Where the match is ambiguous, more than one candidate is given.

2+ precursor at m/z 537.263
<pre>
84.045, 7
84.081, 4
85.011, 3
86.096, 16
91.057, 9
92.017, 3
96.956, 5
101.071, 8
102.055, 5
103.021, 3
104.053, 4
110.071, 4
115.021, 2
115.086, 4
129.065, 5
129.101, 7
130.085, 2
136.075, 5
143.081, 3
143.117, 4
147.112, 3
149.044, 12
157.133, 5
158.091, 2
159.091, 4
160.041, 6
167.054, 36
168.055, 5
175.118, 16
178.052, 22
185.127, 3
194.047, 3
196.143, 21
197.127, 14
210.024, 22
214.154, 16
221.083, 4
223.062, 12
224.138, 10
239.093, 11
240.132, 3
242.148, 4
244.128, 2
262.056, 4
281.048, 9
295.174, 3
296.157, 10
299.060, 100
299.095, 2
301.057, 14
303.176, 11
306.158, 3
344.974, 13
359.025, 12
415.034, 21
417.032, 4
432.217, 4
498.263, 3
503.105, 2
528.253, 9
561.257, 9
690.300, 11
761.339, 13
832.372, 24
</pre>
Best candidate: QLAAEEEQR
Conf.: firm
Modifications: none | Explained intensity: 29% | Bonds covered: 7 of 8
Peak assignments:
175.12  y1
303.18  y2
432.22  y3
561.26  y4
690.30  y5
761.34  y6
832.37  y7
242.15  b2
158.09  y1-17
224.14  b2-18
295.17  b3-18
296.16  b3-17
101.07  a1
214.15  a2
528.25  precursor-18(2+)
84.05  Imm-E-18
86.10  Imm-L/I
102.06  Imm-E

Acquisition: Conditions of this sample: organism: Rattus norvegicus. Protease for the digest: trypsin. Fragmentation: HCD; instrument: Q Exactive.